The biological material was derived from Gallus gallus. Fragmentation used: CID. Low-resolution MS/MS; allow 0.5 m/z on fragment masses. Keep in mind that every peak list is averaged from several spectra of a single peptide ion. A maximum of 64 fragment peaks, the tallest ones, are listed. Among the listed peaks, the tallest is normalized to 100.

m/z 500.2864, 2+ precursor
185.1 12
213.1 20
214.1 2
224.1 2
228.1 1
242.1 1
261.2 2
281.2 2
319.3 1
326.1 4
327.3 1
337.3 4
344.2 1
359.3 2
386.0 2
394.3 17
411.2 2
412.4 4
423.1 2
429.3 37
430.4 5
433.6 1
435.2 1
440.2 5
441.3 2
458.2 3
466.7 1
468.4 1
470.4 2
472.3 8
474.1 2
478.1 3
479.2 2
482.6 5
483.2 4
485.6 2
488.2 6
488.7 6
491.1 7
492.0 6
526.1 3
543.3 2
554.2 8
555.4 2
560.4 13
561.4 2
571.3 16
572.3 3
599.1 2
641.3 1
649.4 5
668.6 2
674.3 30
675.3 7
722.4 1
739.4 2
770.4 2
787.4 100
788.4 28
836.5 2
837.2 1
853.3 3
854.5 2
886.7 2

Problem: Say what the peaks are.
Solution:
185.1,a2+
213.1,b2+
326.1,b3+
394.3,y7++
429.3,y4+
430.4,y4+ 13C
440.2,b4+
441.3,b4+ 13C
554.2,b5-NH3+
560.4,y5+
561.4,y5+ 13C
571.3,b5+
572.3,b5+ 13C
674.3,y6+
675.3,y6+ 13C
770.4,y7-NH3+
787.4,y7+
788.4,y7+ 13C
836.5,b8-NH3+
853.3,b8+

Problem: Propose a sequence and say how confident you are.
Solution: LVLNMPANK 0.99

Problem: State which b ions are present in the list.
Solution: b2, b3, b4, b5 and b8.

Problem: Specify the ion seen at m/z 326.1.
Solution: Identity of m/z 326.1: b3+ - the first 3 residues (LVL), charge 1+.